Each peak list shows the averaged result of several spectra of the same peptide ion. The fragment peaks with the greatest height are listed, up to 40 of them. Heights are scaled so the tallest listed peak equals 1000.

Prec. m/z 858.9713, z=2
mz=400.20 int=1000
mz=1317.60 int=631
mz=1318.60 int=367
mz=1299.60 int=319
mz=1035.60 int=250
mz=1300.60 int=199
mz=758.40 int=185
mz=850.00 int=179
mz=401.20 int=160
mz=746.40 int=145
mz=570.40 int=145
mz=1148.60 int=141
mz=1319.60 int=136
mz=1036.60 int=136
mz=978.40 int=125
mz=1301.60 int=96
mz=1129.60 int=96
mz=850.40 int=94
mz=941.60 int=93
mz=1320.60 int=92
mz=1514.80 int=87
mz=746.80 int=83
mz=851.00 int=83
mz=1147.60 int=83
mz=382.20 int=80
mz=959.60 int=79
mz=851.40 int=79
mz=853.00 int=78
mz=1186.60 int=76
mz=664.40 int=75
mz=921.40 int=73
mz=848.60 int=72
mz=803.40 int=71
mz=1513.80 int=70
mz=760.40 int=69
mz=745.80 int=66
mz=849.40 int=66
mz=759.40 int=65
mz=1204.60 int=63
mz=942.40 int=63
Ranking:
  ILGLGDLGGYGMGIPVGK, probability 99%
Modifications: none
Molecular formula: C78H129N19O22S
Calculated monoisotopic mass: 1715.9280 Da
Residues the ladder does not order: G3-L4, G5-D6, G11-M12, P15-V16, G17-K18
Peaks accounted for: 382.20 is y4-H2O; 400.20 is y4; 401.20 is y4 13C; 570.40 is y6; 664.40 is b7-H2O; 745.80 is y16++; 758.40 is y8; 759.40 is y8 13C; 850.00 is prec-H2O++; 921.40 is y9; 941.60 is b10-H2O; 942.40 is b10-H2O 13C; 959.60 is b10; 978.40 is y10; 1035.60 is y11; 1036.60 is y11 13C; 1129.60 is b12-H2O; 1147.60 is b12; 1148.60 is y12; 1186.60 is b13-H2O; 1204.60 is b13; 1299.60 is b14-H2O; 1300.60 is b14-H2O 13C; 1317.60 is b14; 1318.60 is b14 13C; 1320.60 is y14; 1513.80 is b16

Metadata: The analysed material came from Danio rerio. Frag. method: CID. Low-resolution MS/MS; allow 0.5 m/z on fragment masses.